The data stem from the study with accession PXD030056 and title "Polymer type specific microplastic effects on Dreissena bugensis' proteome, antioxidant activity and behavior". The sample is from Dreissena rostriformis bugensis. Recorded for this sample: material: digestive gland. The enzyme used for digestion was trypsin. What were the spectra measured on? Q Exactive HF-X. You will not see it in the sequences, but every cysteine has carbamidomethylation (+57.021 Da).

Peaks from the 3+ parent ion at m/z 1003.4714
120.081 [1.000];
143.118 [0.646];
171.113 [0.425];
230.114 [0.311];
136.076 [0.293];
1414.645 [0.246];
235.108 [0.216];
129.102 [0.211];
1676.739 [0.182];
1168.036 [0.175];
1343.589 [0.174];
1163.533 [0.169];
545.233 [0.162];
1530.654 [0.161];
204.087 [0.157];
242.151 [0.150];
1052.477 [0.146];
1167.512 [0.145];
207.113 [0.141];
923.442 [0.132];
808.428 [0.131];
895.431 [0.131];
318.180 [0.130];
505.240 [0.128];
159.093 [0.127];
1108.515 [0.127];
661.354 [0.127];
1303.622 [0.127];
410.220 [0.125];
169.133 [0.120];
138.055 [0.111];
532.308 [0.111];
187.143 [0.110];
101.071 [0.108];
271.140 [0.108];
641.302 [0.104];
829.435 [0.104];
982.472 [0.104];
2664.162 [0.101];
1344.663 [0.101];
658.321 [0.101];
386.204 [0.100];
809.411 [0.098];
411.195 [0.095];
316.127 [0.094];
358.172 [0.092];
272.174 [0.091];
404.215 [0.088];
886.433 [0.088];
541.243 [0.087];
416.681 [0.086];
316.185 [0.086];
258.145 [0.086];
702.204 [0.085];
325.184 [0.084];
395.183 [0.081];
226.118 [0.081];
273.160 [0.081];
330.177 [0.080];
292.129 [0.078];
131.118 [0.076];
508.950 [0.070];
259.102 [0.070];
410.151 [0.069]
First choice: AVFSGNVTQWEIFDAYQEDFEKQEK [high, 99%]
PTMs: none; Elemental formula: C137H194N32O45; Theoretical neutral mass: 3007.3876 Da; Explained intensity: 67%; Bonds covered: 13 of 24; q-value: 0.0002; From protein: Homeobox domain-containing protein (DPMN_109000, A0A9D4K9H3); Residues: 568-592; Precursor neutral mass: 3007.392 Da
Peak identities: y3 404.215, y4 532.308, y5 661.354, y6 808.428, y7 923.442, y8 1052.477, y10 1343.589, y11 1414.645, y13 1676.739, y14(2+) 895.431, y18(2+) 1167.512, b2 171.113, b3 318.180, y1-18 129.102, y2-18 258.145, y3-18 386.204, y9-17 1163.533, y17-17(2+) 1108.515, b7-17 658.321, b9-18 886.433, a2 143.118, internal FS-28 207.113, internal TQ 230.114, internal FS 235.108, internal SGN 259.102, internal GNV 271.140, internal YQ 292.129, internal WE 316.127, internal SGNV 358.172, internal TQWE 545.233, imm. Q 101.071, imm. F 120.081, imm. Y 136.076, imm. W 159.093